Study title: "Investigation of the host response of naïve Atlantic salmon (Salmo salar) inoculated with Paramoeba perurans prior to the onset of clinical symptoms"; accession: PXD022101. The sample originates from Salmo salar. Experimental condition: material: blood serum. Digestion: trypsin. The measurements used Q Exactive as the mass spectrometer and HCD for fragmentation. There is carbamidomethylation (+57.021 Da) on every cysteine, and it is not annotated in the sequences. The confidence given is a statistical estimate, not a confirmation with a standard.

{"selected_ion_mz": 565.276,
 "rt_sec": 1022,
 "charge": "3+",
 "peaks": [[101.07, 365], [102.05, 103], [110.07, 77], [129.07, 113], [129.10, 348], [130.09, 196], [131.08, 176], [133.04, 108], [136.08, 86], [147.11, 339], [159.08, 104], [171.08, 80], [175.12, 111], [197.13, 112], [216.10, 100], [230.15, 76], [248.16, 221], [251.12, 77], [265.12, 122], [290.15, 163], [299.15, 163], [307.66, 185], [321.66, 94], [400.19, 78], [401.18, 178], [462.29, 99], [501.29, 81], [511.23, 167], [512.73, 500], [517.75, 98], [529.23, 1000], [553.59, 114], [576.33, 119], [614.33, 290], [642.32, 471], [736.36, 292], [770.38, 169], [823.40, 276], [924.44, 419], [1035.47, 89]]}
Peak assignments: 147.11 y1 +K; 248.16 y2 +T; 462.29 y4 +TL; 576.33 y5 +N; 736.36 y6 +C; 823.40 y7 +S; 924.44 y8 +T; 401.18 b3 +ERD; 529.23 b4 +Q; 265.12 b4^2; 642.32 b5 +L; 321.66 b5^2; 770.38 b6 +Q; 129.10 y1-H2O; 130.09 y1-NH3; 230.15 y2-H2O; 1035.47 y9-NH3; 517.75 y9-H2O^2; 511.23 b4-H2O; 102.05 a1; 216.10 NT internal; 400.19 RDQ internal; 101.07 immonium Q; 133.04 immonium C(cam)
Top candidate: ERDQLQTSCNTLTK
Assignment confidence: 99%
PTMs: only the fixed ones; Molecular formula: C67H116N22O27S; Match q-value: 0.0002; Measured neutral mass: 1692.806 Da; Order taken from the database: E1-D3, T11-L12